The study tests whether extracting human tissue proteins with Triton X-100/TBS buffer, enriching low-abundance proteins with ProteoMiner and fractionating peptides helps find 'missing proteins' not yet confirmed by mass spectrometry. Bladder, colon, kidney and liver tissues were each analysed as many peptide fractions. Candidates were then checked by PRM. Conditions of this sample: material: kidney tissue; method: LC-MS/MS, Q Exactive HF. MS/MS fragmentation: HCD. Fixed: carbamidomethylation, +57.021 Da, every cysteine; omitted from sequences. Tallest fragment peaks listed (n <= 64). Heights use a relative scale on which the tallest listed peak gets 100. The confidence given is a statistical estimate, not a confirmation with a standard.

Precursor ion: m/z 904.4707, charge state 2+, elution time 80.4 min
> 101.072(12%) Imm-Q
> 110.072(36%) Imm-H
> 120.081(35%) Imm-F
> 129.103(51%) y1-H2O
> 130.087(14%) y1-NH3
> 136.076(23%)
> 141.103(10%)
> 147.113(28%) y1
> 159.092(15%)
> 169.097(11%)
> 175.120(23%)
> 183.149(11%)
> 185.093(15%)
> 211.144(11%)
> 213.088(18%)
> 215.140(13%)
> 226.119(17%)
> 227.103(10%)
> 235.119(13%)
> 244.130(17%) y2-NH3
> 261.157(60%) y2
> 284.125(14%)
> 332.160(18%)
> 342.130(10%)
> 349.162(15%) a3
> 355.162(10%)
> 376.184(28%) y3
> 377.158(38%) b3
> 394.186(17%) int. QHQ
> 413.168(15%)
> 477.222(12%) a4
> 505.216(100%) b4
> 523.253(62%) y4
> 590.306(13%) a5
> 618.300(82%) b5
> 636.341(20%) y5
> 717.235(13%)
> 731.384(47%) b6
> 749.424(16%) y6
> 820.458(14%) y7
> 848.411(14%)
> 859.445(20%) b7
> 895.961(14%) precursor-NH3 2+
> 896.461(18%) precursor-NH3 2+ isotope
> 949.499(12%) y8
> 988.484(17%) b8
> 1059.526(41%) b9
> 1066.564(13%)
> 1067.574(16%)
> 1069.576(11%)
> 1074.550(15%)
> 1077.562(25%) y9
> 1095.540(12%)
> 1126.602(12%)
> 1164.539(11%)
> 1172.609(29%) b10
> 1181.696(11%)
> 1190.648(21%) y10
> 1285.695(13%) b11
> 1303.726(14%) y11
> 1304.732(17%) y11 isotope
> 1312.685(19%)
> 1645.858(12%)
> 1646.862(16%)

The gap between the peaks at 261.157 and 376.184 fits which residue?
gap=115.027; residue=aspartate (D); residue mass=115.027

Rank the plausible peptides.
[Gln->pyro-Glu]-QQHQLIQEALIFDNK
Match confidence: high
Competing matches: none

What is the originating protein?
Alpha-actinin-4 (ACTN4, O43707), residues 709 to 723.

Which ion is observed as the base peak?
The signal at m/z 505.216 is annotated b4: the first 4 residues (QQHQ), charge 1+.

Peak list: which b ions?
b3, b4, b5, b6, b7, b8, b9, b10 and b11.

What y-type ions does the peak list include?
y1, y2, y3, y4, y5, y6, y7, y8, y9, y10 and y11.